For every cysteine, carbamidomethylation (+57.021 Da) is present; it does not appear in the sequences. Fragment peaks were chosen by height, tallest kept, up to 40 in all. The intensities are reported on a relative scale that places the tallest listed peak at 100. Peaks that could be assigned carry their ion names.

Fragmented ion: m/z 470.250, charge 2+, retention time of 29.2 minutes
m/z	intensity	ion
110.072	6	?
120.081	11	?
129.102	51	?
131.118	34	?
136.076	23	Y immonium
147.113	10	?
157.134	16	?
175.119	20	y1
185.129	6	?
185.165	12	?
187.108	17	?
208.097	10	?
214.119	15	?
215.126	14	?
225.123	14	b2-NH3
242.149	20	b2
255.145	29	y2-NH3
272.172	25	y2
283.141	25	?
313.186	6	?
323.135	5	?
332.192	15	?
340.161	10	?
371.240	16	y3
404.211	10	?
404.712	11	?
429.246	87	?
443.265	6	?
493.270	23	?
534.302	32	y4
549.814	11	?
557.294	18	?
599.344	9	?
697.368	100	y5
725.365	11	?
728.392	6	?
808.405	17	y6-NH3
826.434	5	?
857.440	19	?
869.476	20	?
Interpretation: LQYYVPR as its M+1 isotope
ID confidence: 0.80
Other possibilities: LQ[Deamidated]YYVPR 0.10
A deamidated peptide is hard to tell from a heavier isotope of the unmodified one.

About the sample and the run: The analysed material came from Homo sapiens. Enzyme used for proteolysis: trypsin. Fragmentation | HCD.